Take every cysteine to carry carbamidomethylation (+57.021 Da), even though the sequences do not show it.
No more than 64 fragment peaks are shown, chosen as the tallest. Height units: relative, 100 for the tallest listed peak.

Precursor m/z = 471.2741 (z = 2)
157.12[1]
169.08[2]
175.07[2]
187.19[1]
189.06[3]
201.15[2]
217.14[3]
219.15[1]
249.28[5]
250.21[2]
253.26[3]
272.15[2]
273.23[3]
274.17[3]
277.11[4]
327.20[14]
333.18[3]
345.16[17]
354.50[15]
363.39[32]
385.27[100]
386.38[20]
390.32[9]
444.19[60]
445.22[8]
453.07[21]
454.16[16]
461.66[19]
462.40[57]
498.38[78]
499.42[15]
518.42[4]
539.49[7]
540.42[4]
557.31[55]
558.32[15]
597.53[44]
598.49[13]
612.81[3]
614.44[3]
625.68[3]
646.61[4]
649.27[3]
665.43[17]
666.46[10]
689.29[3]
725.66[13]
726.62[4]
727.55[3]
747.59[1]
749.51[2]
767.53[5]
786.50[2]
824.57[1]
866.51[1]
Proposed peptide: DTQVIPIR, probability 99%
Modified residues: none
Monoisotopic mass: 940.5342 Da
Mass error: -0.6 ppm
Observed mass: 940.534 Da
Residues the ladder does not order: D1-T2, P6-I7
Annotation: 385.27: y3+; 498.38: y4+; 444.19: b4+; 462.40: prec-H2O++; 557.31: b5+; 597.53: y5+; 363.39: y6++; 386.38: y3+ 13C; 345.16: b3+; 558.32: b5+ 13C; 499.42: y4+ 13C; 327.20: b3-H2O+; 598.49: y5+ 13C; 725.66: y6+; 445.22: b4+ 13C; 767.53: b7+; 726.62: y6+ 13C; 217.14: b2+; 189.06: a2+; 175.07: y1+; 157.12: y1-H2O+

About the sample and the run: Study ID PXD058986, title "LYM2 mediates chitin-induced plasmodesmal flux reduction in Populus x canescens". The sample was obtained from Populus tremula x Populus alba. The study asks whether poplar LYM2 paralogs and PcLYM2-2 splice variants are made as proteins and bind chitin. Leaf protein extracts of soil-grown grey poplar were enriched on chitin magnetic beads, and the pull-downs were separated by SDS-PAGE, digested in-gel and analysed by LC-MS/MS; there is no control group. Conditions of this sample: strain: INRA 717-1B4; material: leaf; extract: chitin bead affinity pull-down, SDS-PAGE gel slice in-gel tryptic digest. The proteins underwent trypsin digestion. Which instrument? LTQ Orbitrap Velos. Low-resolution MS/MS; allow 0.5 m/z on fragment masses.